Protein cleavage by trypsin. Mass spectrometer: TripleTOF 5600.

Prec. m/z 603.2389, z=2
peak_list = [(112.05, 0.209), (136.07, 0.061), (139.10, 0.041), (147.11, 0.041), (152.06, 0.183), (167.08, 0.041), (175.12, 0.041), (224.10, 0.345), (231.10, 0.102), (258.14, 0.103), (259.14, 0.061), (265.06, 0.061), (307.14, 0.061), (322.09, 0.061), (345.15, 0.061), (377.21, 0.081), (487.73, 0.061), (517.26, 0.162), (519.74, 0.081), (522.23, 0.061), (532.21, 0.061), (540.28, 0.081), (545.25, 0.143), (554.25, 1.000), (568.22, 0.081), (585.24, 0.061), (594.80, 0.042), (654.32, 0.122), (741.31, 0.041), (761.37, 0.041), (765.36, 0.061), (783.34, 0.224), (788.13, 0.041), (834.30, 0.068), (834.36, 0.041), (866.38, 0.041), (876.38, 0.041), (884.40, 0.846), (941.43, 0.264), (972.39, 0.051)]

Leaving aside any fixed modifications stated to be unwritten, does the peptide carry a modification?
Yes (phosphorylation on S1).

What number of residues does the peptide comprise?
Number of residues: 10.

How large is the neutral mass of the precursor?
The expression (m/z − 1.00728) × 2 evaluates to 1204.463 Da.

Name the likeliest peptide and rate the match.
S[+79.9663]PGTENYTEK 99%

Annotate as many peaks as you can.
147.11 y1 | 377.21 y3 | 654.32 y5 | 783.34 y6 | 884.40 y7 | 941.43 y8 | 519.74 y9^2 | 265.06 b2 | 258.14 y2-18 | 866.38 y7-18 | 167.08 b2-98 | 224.10 b3-98 | 554.25 prec-98^2 | 231.10 internal TE

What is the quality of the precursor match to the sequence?
A theoretical m/z of 603.2397 puts the error at -1.4 ppm.

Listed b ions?
b2.

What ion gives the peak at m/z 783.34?
Peak m/z 783.34 -> y6: the last 6 residues (ENYTEK), charge 1+.

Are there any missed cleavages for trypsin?
Zero.